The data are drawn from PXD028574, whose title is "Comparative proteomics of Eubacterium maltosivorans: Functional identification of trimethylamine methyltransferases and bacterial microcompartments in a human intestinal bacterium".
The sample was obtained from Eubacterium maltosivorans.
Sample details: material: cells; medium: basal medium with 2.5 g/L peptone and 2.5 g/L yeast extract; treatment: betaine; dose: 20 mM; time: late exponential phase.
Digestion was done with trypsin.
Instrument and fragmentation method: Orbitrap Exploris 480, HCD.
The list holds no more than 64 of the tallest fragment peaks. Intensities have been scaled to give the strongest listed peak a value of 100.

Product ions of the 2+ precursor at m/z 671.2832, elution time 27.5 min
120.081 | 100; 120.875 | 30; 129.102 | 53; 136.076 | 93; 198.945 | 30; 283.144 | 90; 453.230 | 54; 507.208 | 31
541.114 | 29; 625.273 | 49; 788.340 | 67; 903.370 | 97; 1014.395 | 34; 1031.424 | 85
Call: FYQDYGDFMR
Certainty: near certain
Other possibilities: nothing close
Modifications: none
Formula: C62H80N14O18S
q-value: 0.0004
Ion assignments:
Imm-F 120.08
Imm-Y 136.08
a2 283.14
y3 453.23
y8-18(2+) 507.21
y5 625.27
y6 788.34
y7 903.37
y8-17 1014.40
y8 1031.42